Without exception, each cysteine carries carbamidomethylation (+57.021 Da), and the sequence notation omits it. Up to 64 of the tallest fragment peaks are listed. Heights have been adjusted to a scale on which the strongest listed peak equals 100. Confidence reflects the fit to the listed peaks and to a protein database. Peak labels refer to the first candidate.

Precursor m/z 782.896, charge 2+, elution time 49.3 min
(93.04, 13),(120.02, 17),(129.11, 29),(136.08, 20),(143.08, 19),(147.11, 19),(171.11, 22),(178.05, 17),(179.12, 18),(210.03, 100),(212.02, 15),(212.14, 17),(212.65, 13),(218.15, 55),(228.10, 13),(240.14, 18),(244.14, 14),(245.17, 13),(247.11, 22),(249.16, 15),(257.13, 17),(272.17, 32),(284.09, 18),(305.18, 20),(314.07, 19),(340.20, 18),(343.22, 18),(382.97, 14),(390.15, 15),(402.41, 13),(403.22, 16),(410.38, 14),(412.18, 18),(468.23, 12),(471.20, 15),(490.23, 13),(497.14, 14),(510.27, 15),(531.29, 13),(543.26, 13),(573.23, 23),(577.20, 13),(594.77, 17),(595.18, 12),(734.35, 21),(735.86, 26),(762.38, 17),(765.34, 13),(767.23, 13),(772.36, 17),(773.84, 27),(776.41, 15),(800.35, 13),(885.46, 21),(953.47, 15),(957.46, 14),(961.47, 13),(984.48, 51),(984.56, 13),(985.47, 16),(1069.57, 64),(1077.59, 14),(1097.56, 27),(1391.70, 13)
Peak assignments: 147.11 [y_1 +K]; 218.15 [y_2 +A]; 984.48 [b_9]; 1097.56 [b_10 +L]; 1069.57 [a_10]; 136.08 [Y immonium]
Assignment: [Acetyl]-AEANSRELALYSAK 90%
PTMs: acetylation on the N-terminus
Monoisotopic mass: 1563.7893 Da
Matched intensity: 18%
Bonds covered: 4 of 13
Neutral mass: 1563.777 Da
Stretches of unproven order: A1-A9, Y11-S12

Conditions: The sample material stems from Chlamydomonas reinhardtii. Sample details: strain: CC-503 cw92 mt+; material: cells; extract: nuclear proteins; medium: TAP medium; time: 24 h. The digestion used trypsin. Instrument: maXis.